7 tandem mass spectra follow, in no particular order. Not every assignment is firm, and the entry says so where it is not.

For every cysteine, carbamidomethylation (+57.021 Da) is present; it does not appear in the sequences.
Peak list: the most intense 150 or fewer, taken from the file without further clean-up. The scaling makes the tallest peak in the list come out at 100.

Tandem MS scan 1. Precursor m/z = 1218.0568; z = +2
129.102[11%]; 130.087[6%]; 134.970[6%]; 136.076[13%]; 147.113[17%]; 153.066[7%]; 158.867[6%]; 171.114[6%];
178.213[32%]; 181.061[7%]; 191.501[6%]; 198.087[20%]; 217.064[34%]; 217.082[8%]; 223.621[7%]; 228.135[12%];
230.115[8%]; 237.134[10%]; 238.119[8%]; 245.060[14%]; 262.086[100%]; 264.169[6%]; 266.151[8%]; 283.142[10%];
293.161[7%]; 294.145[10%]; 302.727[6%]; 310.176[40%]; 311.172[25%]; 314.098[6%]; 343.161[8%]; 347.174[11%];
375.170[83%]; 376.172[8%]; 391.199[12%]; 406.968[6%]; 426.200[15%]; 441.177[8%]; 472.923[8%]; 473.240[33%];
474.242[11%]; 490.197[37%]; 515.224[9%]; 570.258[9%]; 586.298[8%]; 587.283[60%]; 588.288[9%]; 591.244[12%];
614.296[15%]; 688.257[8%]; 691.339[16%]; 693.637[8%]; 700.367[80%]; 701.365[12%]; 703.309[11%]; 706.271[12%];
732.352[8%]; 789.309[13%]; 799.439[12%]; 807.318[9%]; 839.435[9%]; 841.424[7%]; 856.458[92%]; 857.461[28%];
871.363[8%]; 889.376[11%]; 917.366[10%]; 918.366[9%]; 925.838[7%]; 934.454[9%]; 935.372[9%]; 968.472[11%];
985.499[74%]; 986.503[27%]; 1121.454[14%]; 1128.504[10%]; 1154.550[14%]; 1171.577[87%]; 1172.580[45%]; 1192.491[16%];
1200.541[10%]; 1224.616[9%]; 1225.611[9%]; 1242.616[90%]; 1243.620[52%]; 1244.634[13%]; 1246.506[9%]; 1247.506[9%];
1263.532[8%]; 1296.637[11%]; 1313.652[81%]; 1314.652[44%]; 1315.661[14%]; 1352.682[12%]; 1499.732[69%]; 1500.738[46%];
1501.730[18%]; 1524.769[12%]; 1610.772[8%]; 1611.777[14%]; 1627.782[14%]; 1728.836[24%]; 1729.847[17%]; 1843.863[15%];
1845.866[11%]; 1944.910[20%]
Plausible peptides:
1) M[Oxidation]NIDTDTQWAAWEGVLNYYK via the M+1 peak, probability 99%
Calculated mass: 2433.0947 Da | Bonds covered: 18 of 19
Peak annotations:
* 147.113 = y1 +K
* 310.176 = y2 +Y
* 473.240 = y3 +Y
* 587.283 = y4 +N
* 700.367 = y5 +L
* 799.439 = y6 +V
* 856.458 = y7 +G
* 985.499 = y8 +E
* 1171.577 = y9 +W
* 1242.616 = y10 +A
* 1313.652 = y11 +A
* 1499.732 = y12 +W
* 1627.782 = y13 +Q
* 1728.836 = y14 +T
* 1843.863 = y15 +D
* 1944.910 = y16 +T
* 262.086 = b2 +M[Oxidation]N
* 375.170 = b3 +I
* 490.197 = b4 +D
* 591.244 = b5 +T
* 706.271 = b6 +D
* 807.318 = b7 +T
* 935.372 = b8 +Q
* 1121.454 = b9 +W
* 1192.491 = b10 +A
* 1263.532 = b11 +A
* 129.102 = y1-H2O
* 130.087 = y1-NH3
* 570.258 = y4-NH3
* 839.435 = y7-NH3
* 968.472 = y8-NH3
* 1154.550 = y9-NH3
* 1224.616 = y10-H2O
* 1296.637 = y11-NH3
* 1610.772 = y13-NH3
* 198.087 = b2-CH4SO
* 245.060 = b2-NH3
* 311.172 = b3-CH4SO
* 426.200 = b4-CH4SO
* 688.257 = b6-H2O
* 789.309 = b7-H2O
* 917.366 = b8-H2O
* 1128.504 = b10-CH4SO
* 1246.506 = b11-NH3
* 347.174 = a3
* 217.082 = DT internal
* 228.135 = NI internal
* 230.115 = TQ internal
* 343.161 = NID internal
* 391.199 = LNY internal
* 441.177 = NYY internal
* 136.076 = imm(Y)
* 376.172 = b3+i
* 474.242 = y3+i
* 588.288 = y4+i
* 701.365 = y5+i
* 857.461 = y7+i
* 918.366 = b8-H2O+i
* 986.503 = y8+i
* 1172.580 = y9+i
* 1225.611 = y10-H2O+i
* 1243.620 = y10+i
* 1244.634 = y10+2i
* 1247.506 = b11-NH3+i
* 1314.652 = y11+i
* 1315.661 = y11+2i
* 1500.738 = y12+i
* 1501.730 = y12+2i
* 1611.777 = y13-NH3+i
* 1729.847 = y14+i

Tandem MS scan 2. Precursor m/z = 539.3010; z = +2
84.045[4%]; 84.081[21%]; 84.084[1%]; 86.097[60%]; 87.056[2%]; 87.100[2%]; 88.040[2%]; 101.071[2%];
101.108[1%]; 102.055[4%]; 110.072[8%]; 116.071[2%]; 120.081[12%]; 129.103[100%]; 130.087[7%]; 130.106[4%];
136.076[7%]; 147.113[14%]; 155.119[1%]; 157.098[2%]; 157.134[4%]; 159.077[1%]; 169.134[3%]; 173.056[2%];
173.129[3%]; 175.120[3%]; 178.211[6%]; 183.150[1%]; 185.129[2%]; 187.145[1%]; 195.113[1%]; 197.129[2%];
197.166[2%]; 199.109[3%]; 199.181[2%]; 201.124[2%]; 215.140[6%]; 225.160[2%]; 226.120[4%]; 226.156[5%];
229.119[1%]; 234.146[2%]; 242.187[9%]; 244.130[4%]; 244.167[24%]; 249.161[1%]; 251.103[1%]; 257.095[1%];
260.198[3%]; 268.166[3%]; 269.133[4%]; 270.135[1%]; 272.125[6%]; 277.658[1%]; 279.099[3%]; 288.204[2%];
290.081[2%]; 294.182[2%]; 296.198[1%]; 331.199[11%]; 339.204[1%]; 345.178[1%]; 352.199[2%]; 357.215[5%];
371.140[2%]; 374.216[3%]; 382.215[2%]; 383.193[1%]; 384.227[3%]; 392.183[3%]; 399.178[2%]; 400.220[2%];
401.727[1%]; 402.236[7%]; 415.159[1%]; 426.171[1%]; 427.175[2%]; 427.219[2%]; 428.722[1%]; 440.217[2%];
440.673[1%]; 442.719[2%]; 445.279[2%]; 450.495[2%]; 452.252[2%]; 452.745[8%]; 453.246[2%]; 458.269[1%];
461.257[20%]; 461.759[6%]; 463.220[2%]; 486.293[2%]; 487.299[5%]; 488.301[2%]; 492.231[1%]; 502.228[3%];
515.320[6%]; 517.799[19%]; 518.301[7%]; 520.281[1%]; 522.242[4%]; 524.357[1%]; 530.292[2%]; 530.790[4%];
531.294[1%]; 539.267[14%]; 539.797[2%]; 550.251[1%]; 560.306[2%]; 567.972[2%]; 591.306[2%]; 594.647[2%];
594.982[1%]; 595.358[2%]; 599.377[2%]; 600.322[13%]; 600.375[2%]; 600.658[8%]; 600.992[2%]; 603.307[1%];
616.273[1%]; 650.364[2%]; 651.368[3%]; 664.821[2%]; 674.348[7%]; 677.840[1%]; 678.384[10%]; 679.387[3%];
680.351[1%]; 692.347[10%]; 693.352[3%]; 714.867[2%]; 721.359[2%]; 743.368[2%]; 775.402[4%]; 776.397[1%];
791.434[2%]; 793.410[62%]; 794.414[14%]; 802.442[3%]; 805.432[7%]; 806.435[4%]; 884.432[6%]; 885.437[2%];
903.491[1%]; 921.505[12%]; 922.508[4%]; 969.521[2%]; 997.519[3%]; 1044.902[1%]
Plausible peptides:
1) [Acetyl]-LKDYIASPK via the M+1 peak, probability 90%
Calculated mass: 1075.5914 Da | Bonds covered: 8 of 8
Peak annotations:
* 147.113 = y1 +K
* 244.167 = y2 +P
* 331.199 = y3 +S
* 402.236 = y4 +A
* 515.320 = y5 +I
* 678.384 = y6 +Y
* 793.410 = y7 +D
* 921.505 = y8 +K
* 461.257 = y8(2+)
* 129.103 = y1-H2O
* 130.087 = y1-NH3
* 226.156 = y2-H2O
* 384.227 = y4-H2O
* 249.161 = y5-H2O(2+)
* 775.402 = y7-H2O
* 903.491 = y8-H2O
* 452.252 = y8-H2O(2+)
* 452.745 = y8-NH3(2+)
* 530.292 = parent-NH3(2+)
* 392.183 = DYI internal
* 463.220 = DYIA internal
* 520.281 = KDYI internal
* 84.081 = imm(K-NH3)
* 86.097 = imm(L/I)
* 88.040 = imm(D)
* 101.108 = imm(K)
* 136.076 = imm(Y)
* 87.100 = imm(L/I)+i
* 130.106 = y1-H2O+i
* 453.246 = y8-NH3(2+)+i
* 461.759 = y8(2+)+i
* 530.790 = parent-NH3(2+)+i
* 531.294 = parent-NH3(2+)+2i
* 679.387 = y6+i
* 776.397 = y7-H2O+i
* 794.414 = y7+i
* 922.508 = y8+i

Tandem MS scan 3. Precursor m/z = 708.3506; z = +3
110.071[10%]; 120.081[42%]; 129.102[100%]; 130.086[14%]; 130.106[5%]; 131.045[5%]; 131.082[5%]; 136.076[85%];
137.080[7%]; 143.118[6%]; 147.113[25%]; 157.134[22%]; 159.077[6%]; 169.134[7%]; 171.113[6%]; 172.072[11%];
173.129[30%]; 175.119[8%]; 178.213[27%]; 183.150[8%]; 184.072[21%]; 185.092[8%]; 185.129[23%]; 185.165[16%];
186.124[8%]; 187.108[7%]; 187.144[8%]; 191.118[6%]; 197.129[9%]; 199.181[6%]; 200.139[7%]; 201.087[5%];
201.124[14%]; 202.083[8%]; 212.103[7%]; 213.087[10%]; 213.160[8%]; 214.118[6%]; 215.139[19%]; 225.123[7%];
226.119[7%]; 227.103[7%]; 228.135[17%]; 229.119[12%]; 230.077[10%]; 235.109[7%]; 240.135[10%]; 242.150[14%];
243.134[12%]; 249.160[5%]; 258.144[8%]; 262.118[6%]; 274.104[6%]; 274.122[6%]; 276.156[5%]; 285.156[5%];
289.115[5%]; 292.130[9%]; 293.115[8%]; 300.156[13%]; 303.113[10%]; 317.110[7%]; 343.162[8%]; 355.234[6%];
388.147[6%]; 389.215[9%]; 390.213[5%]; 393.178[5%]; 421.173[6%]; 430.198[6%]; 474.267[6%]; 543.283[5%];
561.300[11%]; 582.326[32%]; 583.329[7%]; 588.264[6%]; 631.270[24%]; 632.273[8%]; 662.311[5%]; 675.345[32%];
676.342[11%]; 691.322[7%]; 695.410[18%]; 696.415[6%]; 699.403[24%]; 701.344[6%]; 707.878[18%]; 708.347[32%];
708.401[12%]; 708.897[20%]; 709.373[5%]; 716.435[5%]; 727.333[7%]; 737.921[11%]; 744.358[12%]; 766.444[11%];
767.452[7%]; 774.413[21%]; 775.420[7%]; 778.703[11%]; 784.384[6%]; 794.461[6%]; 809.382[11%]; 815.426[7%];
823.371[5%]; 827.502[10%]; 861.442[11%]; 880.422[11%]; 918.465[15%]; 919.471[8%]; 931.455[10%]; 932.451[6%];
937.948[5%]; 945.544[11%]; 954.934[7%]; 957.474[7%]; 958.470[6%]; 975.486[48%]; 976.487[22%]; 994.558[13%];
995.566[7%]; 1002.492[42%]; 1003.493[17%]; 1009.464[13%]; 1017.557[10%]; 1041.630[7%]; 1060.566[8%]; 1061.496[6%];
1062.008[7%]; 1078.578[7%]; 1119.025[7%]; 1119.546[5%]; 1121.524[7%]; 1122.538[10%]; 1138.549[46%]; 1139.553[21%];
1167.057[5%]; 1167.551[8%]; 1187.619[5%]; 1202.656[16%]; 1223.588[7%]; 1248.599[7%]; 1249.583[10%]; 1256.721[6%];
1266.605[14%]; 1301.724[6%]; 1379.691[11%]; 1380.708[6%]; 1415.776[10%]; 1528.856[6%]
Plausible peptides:
1) [Acetyl]-SASDN[Deamidated]IIIQYGGSVNSNNVK, probability 90%
2) [Acetyl]-SASDNIIIQYGGSVNSNNVK via the M+1 peak, probability 10%
Deamidation and a 13C precursor both add about 1 Da.
Calculated mass: 2122.0178 Da | Bonds covered: 12 of 19
Peak annotations, assuming the first:
* 147.113 = y1 +K
* 474.267 = y4 +NNV
* 561.300 = y5 +S
* 675.345 = y6 +N
* 774.413 = y7 +V
* 861.442 = y8 +S
* 918.465 = y9 +G
* 975.486 = y10 +G
* 1138.549 = y11 +Y
* 1266.605 = y12 +Q
* 1379.691 = y13 +I
* 201.087 = b2 +[Acetyl]-SA
* 129.102 = y1-H2O
* 130.086 = y1-NH3
* 543.283 = y5-H2O
* 957.474 = y10-H2O
* 1121.524 = y11-NH3
* 1248.599 = y12-H2O
* 1249.583 = y12-NH3
* 708.347 = parent(3+)
* 1062.008 = parent(2+)
* 184.072 = GGS-H2O internal
* 202.083 = GGS internal
* 274.104 = ASD internal
* 355.234 = IIQ internal
* 136.076 = imm(Y)
* 130.106 = y1-H2O+i
* 137.080 = imm(Y)+i
* 676.342 = y6+i
* 775.420 = y7+i
* 919.471 = y9+i
* 958.470 = y10-H2O+i
* 976.487 = y10+i
* 1122.538 = y11-NH3+i
* 1139.553 = y11+i
* 1380.708 = y13+i

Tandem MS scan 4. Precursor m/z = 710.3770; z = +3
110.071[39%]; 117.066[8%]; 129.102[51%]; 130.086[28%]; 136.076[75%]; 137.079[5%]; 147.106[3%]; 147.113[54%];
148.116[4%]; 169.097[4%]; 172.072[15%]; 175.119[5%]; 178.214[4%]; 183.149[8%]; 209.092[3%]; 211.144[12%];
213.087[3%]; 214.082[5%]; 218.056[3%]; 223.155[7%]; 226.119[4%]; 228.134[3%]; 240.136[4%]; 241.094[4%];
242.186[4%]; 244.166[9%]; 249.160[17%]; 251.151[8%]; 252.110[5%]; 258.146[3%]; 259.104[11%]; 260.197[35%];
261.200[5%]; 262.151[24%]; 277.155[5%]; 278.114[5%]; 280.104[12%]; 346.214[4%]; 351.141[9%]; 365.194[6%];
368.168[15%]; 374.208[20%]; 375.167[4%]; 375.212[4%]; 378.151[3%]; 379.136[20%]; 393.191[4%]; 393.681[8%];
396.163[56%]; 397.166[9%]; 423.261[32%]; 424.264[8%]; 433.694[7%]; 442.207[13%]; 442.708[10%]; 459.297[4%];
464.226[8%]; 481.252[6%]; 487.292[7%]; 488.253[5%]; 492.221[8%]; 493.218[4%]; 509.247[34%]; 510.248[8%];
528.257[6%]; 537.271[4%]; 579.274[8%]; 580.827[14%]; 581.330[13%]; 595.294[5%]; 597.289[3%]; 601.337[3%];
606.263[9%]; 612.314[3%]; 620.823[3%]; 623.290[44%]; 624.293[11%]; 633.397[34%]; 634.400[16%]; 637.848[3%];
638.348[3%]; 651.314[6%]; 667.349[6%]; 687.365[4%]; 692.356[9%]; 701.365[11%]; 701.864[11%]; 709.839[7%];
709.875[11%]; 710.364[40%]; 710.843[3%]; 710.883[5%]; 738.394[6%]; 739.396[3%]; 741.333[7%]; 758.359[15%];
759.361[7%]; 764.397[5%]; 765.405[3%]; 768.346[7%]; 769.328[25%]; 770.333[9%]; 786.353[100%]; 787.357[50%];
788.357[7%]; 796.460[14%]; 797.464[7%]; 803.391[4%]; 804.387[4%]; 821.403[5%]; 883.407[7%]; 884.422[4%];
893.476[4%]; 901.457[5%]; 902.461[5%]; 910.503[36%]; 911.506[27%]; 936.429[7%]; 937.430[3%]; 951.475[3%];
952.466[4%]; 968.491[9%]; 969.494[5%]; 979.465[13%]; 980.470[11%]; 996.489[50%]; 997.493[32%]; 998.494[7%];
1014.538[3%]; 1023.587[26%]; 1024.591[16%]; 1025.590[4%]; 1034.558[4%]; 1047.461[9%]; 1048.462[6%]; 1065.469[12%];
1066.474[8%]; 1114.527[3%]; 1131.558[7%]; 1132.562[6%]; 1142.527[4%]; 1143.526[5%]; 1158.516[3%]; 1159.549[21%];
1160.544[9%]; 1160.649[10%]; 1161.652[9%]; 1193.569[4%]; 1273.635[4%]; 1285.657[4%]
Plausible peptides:
1) [Acetyl]-IIKKY[Phospho]SNHINYPIYIK, probability 98%
Calculated mass: 2128.1122 Da | Bonds covered: 9 of 15
Peak annotations:
* 147.113 = y1 +K
* 260.197 = y2 +I
* 423.261 = y3 +Y
* 633.397 = y5 +PI
* 796.460 = y6 +Y
* 910.503 = y7 +N
* 1023.587 = y8 +I
* 1160.649 = y9 +H
* 580.827 = y9(2+)
* 637.848 = y10(2+) +N
* 129.102 = y1-H2O
* 130.086 = y1-NH3
* 242.186 = y2-H2O
* 893.476 = y7-NH3
* 951.475 = b7-H2O
* 365.194 = NHI internal
* 374.208 = YPI internal
* 375.167 = NYP internal
* 487.292 = PIYI internal
* 488.253 = INYP internal
* 528.257 = HINY internal
* 537.271 = YPIY internal
* 110.071 = imm(H)
* 136.076 = imm(Y)
* 137.079 = imm(Y)+i
* 148.116 = y1+i
* 261.200 = y2+i
* 375.212 = YPI internal+i
* 424.264 = y3+i
* 581.330 = y9(2+)+i
* 634.400 = y5+i
* 638.348 = y10(2+)+i
* 797.464 = y6+i
* 911.506 = y7+i
* 1024.591 = y8+i
* 1025.590 = y8+2i
* 1161.652 = y9+i

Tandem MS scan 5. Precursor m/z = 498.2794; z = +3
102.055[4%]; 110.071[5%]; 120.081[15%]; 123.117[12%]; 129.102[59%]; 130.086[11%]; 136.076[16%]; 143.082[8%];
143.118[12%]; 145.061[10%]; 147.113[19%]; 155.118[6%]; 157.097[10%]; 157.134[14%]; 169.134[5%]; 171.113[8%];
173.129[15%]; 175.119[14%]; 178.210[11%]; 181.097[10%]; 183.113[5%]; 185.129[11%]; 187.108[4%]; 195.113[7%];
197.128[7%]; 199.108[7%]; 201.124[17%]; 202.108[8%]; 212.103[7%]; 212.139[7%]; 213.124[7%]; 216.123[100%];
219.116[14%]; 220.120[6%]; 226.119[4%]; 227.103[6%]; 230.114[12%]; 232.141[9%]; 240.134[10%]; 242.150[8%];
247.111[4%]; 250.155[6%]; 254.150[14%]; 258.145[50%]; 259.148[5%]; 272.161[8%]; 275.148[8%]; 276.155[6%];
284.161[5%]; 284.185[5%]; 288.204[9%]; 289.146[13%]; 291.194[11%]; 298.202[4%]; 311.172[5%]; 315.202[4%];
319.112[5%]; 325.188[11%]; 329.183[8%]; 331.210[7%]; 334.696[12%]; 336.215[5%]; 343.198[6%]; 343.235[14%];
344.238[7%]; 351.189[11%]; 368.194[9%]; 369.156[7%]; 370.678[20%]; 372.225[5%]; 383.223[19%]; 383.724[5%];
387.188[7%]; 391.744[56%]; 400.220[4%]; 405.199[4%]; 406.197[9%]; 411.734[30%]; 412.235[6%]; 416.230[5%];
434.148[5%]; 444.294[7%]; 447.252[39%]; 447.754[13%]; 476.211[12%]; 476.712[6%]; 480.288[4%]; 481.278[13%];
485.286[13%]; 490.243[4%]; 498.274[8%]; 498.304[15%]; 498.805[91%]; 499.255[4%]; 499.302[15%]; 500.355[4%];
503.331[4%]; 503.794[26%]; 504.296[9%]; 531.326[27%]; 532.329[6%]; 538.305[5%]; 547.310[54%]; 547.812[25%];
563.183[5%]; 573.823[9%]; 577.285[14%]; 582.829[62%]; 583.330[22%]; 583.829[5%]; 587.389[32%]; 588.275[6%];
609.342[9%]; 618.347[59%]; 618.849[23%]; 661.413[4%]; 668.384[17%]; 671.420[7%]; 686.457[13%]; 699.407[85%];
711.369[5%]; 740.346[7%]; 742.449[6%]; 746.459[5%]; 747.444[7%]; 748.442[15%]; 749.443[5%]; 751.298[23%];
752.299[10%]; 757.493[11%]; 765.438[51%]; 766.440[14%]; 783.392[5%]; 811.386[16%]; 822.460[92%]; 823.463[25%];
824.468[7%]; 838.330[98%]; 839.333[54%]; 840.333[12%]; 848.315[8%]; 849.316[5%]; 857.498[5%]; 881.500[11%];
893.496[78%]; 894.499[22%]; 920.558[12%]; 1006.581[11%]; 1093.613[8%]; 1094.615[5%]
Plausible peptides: no peptide assigned

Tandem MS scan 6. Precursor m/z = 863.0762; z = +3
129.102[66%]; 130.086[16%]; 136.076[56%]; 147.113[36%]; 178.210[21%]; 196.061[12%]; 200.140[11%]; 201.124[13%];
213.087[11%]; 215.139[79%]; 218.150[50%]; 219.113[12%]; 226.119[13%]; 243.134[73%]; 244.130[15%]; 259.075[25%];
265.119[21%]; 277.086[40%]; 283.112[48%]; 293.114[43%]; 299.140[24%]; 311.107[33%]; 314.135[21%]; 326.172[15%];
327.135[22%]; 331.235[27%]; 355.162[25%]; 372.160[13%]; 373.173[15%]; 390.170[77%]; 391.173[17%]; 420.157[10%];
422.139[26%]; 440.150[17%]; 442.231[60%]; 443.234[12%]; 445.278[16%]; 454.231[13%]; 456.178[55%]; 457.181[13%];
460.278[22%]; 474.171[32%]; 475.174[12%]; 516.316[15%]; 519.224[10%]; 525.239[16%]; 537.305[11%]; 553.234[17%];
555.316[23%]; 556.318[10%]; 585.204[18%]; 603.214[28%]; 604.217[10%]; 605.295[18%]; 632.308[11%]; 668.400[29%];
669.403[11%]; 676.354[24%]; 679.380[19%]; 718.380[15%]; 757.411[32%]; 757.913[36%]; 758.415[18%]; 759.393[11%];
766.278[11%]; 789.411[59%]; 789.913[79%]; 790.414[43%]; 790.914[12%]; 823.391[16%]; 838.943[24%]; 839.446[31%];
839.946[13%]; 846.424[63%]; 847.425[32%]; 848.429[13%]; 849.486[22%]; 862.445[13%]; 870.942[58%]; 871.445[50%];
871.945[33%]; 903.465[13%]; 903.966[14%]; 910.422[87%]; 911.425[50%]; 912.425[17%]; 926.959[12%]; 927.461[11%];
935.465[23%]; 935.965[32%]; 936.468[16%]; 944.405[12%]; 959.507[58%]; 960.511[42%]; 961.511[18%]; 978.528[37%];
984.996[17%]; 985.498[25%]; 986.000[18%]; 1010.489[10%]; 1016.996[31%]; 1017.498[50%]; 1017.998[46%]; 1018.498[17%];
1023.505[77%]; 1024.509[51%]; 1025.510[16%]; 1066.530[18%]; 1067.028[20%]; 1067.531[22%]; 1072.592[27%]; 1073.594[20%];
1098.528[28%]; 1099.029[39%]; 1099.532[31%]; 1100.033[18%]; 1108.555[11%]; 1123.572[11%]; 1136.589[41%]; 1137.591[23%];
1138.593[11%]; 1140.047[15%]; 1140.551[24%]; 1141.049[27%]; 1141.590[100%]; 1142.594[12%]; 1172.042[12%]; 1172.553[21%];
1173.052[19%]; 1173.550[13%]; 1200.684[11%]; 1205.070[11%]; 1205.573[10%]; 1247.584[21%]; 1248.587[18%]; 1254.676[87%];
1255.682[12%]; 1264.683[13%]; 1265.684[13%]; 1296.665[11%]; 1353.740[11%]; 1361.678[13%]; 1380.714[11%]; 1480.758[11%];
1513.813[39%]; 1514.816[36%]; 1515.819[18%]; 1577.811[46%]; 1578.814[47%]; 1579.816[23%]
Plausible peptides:
1) IEM[Oxidation]YYEYPTDKIISM[Oxidation]SEEIAK via the M+2 peak, probability 99%
Calculated mass: 2584.1965 Da | Bonds covered: 17 of 20
Peak annotations:
* 147.113 = y1 +K
* 218.150 = y2 +A
* 331.235 = y3 +I
* 460.278 = y4 +E
* 676.354 = y6 +SE
* 823.391 = y7 +M[Oxidation]
* 910.422 = y8 +S
* 1023.505 = y9 +I
* 1136.589 = y10 +I
* 1264.683 = y11 +K
* 1480.758 = y13 +TD
* 1577.811 = y14 +P
* 789.411 = y14(2+)
* 870.942 = y15(2+) +Y
* 935.465 = y16(2+) +E
* 1016.996 = y17(2+) +Y
* 1098.528 = y18(2+) +Y
* 1172.042 = y19(2+) +M[Oxidation]
* 243.134 = b2 +IE
* 390.170 = b3 +M[Oxidation]
* 553.234 = b4 +Y
* 129.102 = y1-H2O
* 130.086 = y1-NH3
* 200.140 = y2-H2O
* 201.124 = y2-NH3
* 759.393 = y7-CH4SO
* 846.424 = y8-CH4SO
* 959.507 = y9-CH4SO
* 1072.592 = y10-CH4SO
* 1200.684 = y11-CH4SO
* 1513.813 = y14-CH4SO
* 757.411 = y14-CH4SO(2+)
* 838.943 = y15-CH4SO(2+)
* 903.465 = y16-CH4SO(2+)
* 984.996 = y17-CH4SO(2+)
* 1066.530 = y18-CH4SO(2+)
* 1140.047 = y19-CH4SO(2+)
* 326.172 = b3-CH4SO
* 372.160 = b3-H2O
* 944.405 = b7-CH4SO
* 215.139 = a2
* 525.239 = a4
* 314.135 = PTD internal
* 422.139 = EM[Oxidation]Y-H2O internal
* 440.150 = EM[Oxidation]Y internal
* 442.231 = PTDK internal
* 456.178 = YYE internal
* 474.171 = M[Oxidation]YY internal
* 555.316 = PTDKI internal
* 603.214 = EM[Oxidation]YY internal
* 668.400 = PTDKII internal
* 136.076 = imm(Y)
* 391.173 = b3+i
* 443.234 = PTDK internal+i
* 457.181 = YYE internal+i
* 475.174 = M[Oxidation]YY internal+i
* 556.318 = PTDKI internal+i
* 604.217 = EM[Oxidation]YY internal+i
* 669.403 = PTDKII internal+i
* 757.913 = y14-CH4SO(2+)+i
* 758.415 = y14-CH4SO(2+)+2i
* 789.913 = y14(2+)+i
* 790.414 = y14(2+)+2i
* 790.914 = y14(2+)+3i
* 839.446 = y15-CH4SO(2+)+i
* 839.946 = y15-CH4SO(2+)+2i
* 847.425 = y8-CH4SO+i
* 848.429 = y8-CH4SO+2i
* 871.445 = y15(2+)+i
* 871.945 = y15(2+)+2i
* 903.966 = y16-CH4SO(2+)+i
* 911.425 = y8+i
* 912.425 = y8+2i
* 935.965 = y16(2+)+i
* 936.468 = y16(2+)+2i
* 960.511 = y9-CH4SO+i
* 961.511 = y9-CH4SO+2i
* 985.498 = y17-CH4SO(2+)+i
* 986.000 = y17-CH4SO(2+)+2i
* 1017.498 = y17(2+)+i
* 1017.998 = y17(2+)+2i
* 1018.498 = y17(2+)+3i
* 1024.509 = y9+i
* 1025.510 = y9+2i
* 1067.028 = y18-CH4SO(2+)+i
* 1067.531 = y18-CH4SO(2+)+2i
* 1073.594 = y10-CH4SO+i
* 1099.029 = y18(2+)+i
* 1099.532 = y18(2+)+2i
* 1100.033 = y18(2+)+3i
* 1137.591 = y10+i
* 1138.593 = y10+2i
* 1140.551 = y19-CH4SO(2+)+i
* 1141.049 = y19-CH4SO(2+)+2i
* 1172.553 = y19(2+)+i
* 1173.052 = y19(2+)+2i
* 1173.550 = y19(2+)+3i
* 1265.684 = y11+i
* 1514.816 = y14-CH4SO+i
* 1515.819 = y14-CH4SO+2i
* 1578.814 = y14+i
* 1579.816 = y14+2i

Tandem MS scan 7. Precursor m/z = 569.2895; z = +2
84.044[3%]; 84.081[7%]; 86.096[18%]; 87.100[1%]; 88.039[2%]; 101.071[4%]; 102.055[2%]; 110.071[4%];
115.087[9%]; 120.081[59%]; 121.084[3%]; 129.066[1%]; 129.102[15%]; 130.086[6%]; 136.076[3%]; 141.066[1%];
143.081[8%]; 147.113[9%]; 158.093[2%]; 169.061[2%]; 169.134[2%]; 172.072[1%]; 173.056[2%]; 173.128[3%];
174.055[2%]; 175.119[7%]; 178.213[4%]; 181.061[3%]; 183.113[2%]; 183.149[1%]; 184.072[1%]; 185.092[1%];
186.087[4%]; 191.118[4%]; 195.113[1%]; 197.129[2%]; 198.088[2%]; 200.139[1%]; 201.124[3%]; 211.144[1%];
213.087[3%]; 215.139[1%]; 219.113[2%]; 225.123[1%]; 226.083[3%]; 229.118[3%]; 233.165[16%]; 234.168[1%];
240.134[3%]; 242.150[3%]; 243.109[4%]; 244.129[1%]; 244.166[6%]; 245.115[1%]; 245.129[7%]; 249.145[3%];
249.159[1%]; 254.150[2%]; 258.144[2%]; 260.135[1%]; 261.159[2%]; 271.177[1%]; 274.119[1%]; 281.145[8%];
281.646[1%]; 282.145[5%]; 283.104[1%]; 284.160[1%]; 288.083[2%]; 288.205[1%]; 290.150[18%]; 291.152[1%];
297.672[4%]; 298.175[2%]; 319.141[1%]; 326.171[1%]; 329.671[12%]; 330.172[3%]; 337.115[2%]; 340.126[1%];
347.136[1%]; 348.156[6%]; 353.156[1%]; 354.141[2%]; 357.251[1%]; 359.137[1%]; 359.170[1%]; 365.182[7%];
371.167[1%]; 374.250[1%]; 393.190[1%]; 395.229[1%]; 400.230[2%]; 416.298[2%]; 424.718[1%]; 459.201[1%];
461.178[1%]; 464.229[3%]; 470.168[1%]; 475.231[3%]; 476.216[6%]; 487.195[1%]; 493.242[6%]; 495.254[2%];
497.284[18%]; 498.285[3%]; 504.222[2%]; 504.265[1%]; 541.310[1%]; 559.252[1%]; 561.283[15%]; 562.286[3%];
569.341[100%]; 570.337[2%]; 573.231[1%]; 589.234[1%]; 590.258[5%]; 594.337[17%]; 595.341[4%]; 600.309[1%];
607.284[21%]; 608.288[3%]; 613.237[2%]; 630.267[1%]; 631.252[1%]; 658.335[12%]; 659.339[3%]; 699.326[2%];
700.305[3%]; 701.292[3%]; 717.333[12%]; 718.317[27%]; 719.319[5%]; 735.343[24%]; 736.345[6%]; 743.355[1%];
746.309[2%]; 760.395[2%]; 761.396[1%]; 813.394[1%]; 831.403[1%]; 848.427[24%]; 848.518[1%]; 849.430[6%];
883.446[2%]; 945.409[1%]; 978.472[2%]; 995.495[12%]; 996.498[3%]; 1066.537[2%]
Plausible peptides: no reliable match

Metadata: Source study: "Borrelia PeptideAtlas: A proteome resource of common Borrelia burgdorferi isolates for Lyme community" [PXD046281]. Source species: Borreliella burgdorferi.